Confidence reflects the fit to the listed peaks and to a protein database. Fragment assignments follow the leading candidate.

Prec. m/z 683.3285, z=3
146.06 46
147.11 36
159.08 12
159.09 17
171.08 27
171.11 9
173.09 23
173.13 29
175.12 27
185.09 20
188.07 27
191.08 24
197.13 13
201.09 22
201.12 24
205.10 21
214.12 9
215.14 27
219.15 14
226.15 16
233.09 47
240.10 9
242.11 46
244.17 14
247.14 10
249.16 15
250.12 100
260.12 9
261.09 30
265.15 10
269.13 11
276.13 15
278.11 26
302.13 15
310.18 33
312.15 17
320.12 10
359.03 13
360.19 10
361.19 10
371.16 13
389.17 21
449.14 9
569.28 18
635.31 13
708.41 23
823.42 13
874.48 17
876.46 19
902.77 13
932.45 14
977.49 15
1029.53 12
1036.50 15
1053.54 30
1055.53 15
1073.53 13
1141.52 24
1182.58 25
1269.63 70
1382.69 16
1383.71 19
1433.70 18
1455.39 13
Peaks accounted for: {"y1+": 147.11, "y2+": 310.18, "y5+": 708.41, "y6+": 823.42, "y8+": 1053.54, "y9+": 1182.58, "y10+": 1269.63, "y10++": 635.31, "y11+": 1382.69, "b2+": 278.11, "y8-NH3+": 1036.50, "b2-NH3+": 261.09, "a2+": 250.12, "internal STA-H2O": 242.11, "internal STA": 260.12, "internal TAE": 302.13, "internal STAE": 389.17}
Proposed sequence: NYSTAEISEMVDREIYK
Conf.: almost certain
Modifications: none
Monoisotopic mass: 2046.9568 Da
Mass error: +3.3 ppm
Matched intensity: 39%
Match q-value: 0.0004
Organism: Madurella mycetomatis

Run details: The sample derives from Madurella mycetomatis. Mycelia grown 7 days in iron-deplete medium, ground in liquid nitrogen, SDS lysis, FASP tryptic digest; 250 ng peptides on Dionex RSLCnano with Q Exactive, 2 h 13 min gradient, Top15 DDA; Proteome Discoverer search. Recorded for this sample: strain: MM55; material: mycelia; treatment: iron limitation; time: 7 days; medium: iron-deplete yeast nitrogen base with glucose and glutamine, pH 6.5; extract: SDS lysate, FASP tryptic digest. Proteins were cut into peptides with trypsin. Fragmentation was carried out by HCD, with Q Exactive as the instrument.